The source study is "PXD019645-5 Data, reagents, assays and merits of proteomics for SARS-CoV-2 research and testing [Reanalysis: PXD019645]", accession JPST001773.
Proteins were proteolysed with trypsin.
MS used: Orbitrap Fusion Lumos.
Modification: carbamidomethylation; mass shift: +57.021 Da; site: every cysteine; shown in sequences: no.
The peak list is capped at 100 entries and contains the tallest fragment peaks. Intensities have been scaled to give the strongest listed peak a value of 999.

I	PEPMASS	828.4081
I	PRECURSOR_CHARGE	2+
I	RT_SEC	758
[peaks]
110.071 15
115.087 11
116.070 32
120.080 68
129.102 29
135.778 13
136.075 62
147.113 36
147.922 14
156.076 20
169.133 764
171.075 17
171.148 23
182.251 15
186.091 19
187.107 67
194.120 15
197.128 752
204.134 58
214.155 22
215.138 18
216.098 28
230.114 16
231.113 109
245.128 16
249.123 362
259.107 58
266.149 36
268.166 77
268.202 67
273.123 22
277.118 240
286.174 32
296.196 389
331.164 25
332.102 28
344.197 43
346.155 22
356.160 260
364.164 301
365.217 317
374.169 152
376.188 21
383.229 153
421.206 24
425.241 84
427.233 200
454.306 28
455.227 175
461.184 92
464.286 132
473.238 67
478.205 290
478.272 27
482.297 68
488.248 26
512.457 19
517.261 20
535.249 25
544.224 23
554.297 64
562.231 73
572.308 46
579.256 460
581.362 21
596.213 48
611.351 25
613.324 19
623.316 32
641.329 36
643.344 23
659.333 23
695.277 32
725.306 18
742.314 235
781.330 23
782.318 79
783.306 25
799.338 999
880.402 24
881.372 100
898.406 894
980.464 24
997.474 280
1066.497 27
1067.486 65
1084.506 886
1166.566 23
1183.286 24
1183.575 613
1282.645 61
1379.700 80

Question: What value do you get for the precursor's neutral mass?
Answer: First m/z − 1.00728, then × 2: 1654.802 Da.

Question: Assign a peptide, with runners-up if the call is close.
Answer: {"EFPVVSVVGYTNCGK": "99%"}

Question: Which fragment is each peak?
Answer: 120.080 imm F, 129.102 y1-H2O, 136.075 imm Y, 147.113 y1, 169.133 internal PV-CO, 187.107 y2-NH3, 197.128 internal PV, 204.134 y2, 216.098 internal TN, 245.128 internal FP, 249.123 a2, 259.107 b2-H2O, 268.166 internal VVS-H2O, 277.118 b2, 286.174 internal VVS, 296.196 internal PVV, 332.102 internal NCG, 344.197 internal FPV, 346.155 y3-H2O, 356.160 b3-H2O, 364.164 y3, 374.169 b3, 383.229 internal PVVS, 421.206 internal VGYT, 455.227 b4-H2O, 461.184 y4-NH3, 473.238 b4, 478.205 y4, 482.297 internal PVVSV, 554.297 b5-H2O, 562.231 y5-NH3, 572.308 b5, 579.256 y5, 581.362 internal PVVSVV, 641.329 b6-H2O, 659.333 b6, 742.314 y6, 781.330 y7-H2O, 782.318 y7-NH3, 799.338 y7, 880.402 y8-H2O, 881.372 y8-NH3, 898.406 y8, 997.474 y9, 1066.497 y10-H2O, 1067.486 y10-NH3, 1084.506 y10, 1183.575 y11, 1282.645 y12, 1379.700 y13

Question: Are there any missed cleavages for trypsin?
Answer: Zero missed sites.